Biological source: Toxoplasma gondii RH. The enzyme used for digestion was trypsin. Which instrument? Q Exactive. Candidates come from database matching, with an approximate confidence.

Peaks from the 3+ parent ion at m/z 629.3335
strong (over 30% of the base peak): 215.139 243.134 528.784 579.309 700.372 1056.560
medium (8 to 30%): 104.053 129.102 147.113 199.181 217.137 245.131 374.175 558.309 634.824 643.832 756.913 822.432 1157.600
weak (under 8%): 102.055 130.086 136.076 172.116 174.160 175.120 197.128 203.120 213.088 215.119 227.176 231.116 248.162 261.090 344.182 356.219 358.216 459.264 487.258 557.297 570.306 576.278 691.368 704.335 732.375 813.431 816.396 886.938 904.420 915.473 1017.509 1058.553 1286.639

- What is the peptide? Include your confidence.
  #1 LEMLLETPQVRPC[Carbamidomethyl]ATK (confidence 0.99)

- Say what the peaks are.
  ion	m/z
b2	243.134
a2	215.139
y12(2+)	700.372
y9(2+)	528.784
y10(2+)	579.309
y9	1056.560
y14(2+)	822.432
y11(2+)	643.832
b3	374.175
int ML-28	217.137
y13(2+)	756.913
y1-18	129.102
int ML	245.131
y11-18(2+)	634.824
y10	1157.600
immonium M	104.053
int LL-28	199.181
y1	147.113
y2	248.162
int LL	227.176
y5	576.278
b4	487.258
y11	1286.639
int MLL	358.216
y6	732.375
int EM	261.090
y7-18	813.431
a4	459.264
immonium E	102.055
y12-18(2+)	691.368
int LET	344.182
y4-18(2+)	231.116
int LLE	356.219
y10-18(2+)	570.306
y1-17	130.086

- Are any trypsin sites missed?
  No missed sites.

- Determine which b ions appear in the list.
  b2, b3 and b4.